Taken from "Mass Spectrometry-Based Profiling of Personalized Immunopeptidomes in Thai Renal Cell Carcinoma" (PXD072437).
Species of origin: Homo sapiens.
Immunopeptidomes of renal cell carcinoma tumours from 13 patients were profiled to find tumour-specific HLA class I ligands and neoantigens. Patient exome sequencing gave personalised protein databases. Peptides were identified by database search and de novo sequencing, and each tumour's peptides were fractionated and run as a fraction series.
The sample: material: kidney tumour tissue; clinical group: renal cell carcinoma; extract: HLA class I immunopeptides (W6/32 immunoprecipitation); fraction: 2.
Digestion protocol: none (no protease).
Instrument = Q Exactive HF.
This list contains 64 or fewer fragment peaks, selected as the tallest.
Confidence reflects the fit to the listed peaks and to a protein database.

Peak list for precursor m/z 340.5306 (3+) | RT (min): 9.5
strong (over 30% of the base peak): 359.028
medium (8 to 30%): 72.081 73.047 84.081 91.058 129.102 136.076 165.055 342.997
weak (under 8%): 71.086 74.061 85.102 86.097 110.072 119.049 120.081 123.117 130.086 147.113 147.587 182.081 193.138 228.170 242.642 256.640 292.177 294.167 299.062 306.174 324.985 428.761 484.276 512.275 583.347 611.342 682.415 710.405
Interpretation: HRAFVVKY, 0.99
PTMs: none | Formula: C49H74N14O10 | Calculated mass: 1018.5712 Da | Mass error: -1.2 ppm | Explained intensity: 29% | Protein match: 2-oxoglutarate and iron-dependent oxygenase domain-containing protein 2 (OGFOD2, Q6N063) | Organism: Homo sapiens
Peak labels:
136.076,immonium Y
72.081,immonium V
84.081,immonium K-NH3
110.072,immonium H
182.081,y1
611.342,b5
583.347,a5
512.275,b4
120.081,immonium F
306.174,b5²⁺
682.415,a6
256.640,b4²⁺
147.587,b2²⁺
484.276,a4
710.405,b6
294.167,b2